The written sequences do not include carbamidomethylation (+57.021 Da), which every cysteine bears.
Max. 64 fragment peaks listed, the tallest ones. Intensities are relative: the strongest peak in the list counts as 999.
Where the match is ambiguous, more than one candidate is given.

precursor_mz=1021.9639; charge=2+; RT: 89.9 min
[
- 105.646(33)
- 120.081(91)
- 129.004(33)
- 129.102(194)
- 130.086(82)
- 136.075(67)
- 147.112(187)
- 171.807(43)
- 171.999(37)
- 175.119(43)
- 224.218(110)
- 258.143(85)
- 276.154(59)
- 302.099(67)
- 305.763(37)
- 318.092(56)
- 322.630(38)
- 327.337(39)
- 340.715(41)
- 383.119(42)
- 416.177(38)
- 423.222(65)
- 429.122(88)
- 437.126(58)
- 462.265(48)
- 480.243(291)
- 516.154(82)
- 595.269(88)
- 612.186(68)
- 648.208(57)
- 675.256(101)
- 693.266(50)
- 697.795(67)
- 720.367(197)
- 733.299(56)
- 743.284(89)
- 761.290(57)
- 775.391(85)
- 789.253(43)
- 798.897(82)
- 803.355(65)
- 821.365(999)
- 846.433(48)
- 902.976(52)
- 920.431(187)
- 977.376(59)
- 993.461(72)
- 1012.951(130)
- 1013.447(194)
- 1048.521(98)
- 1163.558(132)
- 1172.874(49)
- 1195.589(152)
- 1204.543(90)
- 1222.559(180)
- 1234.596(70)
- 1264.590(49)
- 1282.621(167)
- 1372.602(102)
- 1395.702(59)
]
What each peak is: 147.112 y1 | 276.154 y2 | 423.222 y3 | 480.243 y4 | 595.269 y5 | 821.365 y7 | 920.431 y8 | 1048.521 y9 | 1195.589 y10 | 1282.621 y11 | 1395.702 y12 | 798.897 y14^2 | 648.208 b6 | 761.290 b7 | 1222.559 b11 | 129.102 y1-18 | 130.086 y1-17 | 258.143 y2-18 | 803.355 y7-18 | 429.122 b4-18 | 516.154 b5-18 | 743.284 b7-18 | 977.376 b9-18 | 1204.543 b11-18 | 733.299 a7 | 1012.951 precursor-18^2 | 1013.447 precursor-17^2 | 302.099 internal EDG | 318.092 internal SDD | 462.265 internal SFKV | 675.256 internal PEDGFE | 120.081 imm F
Candidates:
#1 ESDDSNLSFKVPEDGFEK | very high
Modified residues: none; Formula: C88H131N21O35; Precursor error: +0.8 ppm; Intensity explained: 71%; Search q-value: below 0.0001; Observed mass: 2041.913 Da

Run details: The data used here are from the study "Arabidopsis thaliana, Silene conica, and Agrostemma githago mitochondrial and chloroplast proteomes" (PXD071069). Conditions of this sample: organism: Arabidopsis thaliana; strain: Col-0; material: purified chloroplasts from rosette leaves; time: about 9 weeks after sowing; medium: potting mix, short day (10 h light); extract: PreOmics iST lysis, S-trap tryptic digest. Proteolysis was carried out with trypsin. The peptide ions were fragmented by HCD; the mass spectrometer was Q Exactive HF.